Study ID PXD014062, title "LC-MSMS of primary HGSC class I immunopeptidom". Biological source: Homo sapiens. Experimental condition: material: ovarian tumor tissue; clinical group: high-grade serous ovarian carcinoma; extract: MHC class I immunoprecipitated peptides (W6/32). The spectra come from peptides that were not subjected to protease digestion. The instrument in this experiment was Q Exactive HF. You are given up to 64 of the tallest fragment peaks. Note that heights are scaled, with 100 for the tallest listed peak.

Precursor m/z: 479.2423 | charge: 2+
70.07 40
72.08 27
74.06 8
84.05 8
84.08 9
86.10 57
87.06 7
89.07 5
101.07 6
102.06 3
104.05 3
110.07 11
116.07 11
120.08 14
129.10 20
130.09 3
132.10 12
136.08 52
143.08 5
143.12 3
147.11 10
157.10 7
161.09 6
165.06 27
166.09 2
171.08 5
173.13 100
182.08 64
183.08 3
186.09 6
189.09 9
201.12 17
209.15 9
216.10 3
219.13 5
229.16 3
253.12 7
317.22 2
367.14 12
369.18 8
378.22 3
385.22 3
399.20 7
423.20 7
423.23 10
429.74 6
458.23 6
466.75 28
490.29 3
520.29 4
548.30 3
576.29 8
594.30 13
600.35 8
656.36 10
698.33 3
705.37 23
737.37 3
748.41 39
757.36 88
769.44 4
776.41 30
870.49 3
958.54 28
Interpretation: SLYRAGGAY, 98%
Precursor mass error: -1.6 ppm | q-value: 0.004 | Organism: Homo sapiens
Annotated peaks:
86.10	immonium L/I
136.08	immonium Y
173.13	a2
182.08	y1
186.09	int(AGG)
201.12	b2
253.12	y2
520.29	b4
594.30	y6
705.37	b7
748.41	a8
757.36	y7
776.41	b8